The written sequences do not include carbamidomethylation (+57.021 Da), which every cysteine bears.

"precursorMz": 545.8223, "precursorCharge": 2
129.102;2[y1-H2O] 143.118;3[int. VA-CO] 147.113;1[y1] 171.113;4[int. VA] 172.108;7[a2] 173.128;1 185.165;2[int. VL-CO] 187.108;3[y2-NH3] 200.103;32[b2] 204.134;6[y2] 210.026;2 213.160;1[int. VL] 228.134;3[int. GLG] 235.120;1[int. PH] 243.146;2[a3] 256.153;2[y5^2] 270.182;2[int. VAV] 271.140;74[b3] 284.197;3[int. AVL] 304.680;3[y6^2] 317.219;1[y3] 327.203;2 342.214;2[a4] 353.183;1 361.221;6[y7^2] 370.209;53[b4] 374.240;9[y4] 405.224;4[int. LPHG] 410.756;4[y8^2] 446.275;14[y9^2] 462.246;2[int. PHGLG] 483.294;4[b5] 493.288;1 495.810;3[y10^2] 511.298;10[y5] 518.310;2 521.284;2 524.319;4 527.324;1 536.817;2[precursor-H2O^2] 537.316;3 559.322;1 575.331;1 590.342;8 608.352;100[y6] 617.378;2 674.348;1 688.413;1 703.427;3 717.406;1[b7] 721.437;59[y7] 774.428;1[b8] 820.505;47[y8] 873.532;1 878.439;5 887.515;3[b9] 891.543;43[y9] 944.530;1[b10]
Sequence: (carb)-GVAVLPHGLGK
Confidence: fairly confident
Other candidates: n/a
Monoisotopic mass: 1089.6295 Da; Backbone bonds with an ion: 10 of 10; From protein: Large ribosomal subunit protein uL1 (rplA, Q3ZXX8); Observed mass: 1089.630 Da; Order not shown by the fragments: none

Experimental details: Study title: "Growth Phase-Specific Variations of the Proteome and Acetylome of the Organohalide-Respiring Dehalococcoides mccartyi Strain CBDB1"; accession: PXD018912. Sample origin: Dehalococcoides mccartyi CBDB1. The sample: strain: CBDB1; material: cells; medium: carbonate-buffered synthetic medium with acetate, hydrogen and 1,2,3-trichlorobenzene. The proteins had been digested by trypsin.